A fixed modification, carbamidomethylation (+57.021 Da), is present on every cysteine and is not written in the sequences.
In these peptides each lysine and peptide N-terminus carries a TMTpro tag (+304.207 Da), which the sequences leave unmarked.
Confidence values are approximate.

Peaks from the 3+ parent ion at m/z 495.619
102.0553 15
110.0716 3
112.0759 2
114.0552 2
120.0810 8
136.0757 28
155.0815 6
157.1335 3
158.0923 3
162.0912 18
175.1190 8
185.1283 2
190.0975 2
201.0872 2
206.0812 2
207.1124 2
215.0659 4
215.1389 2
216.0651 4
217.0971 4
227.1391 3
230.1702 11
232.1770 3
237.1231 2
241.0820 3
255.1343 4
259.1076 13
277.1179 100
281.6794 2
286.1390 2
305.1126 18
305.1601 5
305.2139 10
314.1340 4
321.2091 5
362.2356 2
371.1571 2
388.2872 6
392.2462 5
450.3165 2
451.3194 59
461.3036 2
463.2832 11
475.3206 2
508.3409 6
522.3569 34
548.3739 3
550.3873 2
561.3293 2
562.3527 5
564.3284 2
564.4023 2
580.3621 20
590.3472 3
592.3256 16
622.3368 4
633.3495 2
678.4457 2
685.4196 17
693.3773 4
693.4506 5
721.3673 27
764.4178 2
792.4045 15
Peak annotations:
451.3194 y1
580.3621 y2
693.4506 y3
392.2462 b1
463.2832 b2
592.3256 b3
721.3673 b4
792.4045 b5
562.3527 y2-H2O
281.6794 y2-H2O++
564.3284 a3
693.3773 a4
102.0553 E immonium
305.2139 whole tag
Likeliest peptide: SAEEALEK, 99%
Mods: only the fixed ones; Monoisotopic mass: 1483.8379 Da; Explained intensity: 35%; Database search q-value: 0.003; Measured neutral mass: 1483.835 Da; Order not shown by the fragments: none

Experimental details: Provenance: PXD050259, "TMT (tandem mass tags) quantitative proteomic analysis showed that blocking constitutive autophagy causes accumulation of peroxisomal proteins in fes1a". The sample originates from Arabidopsis thaliana. Sample conditions: material: seedlings; medium: MS solid medium. The digest was prepared with trypsin. Tandem mass spectra were obtained on Q Exactive HF by means of HCD fragmentation.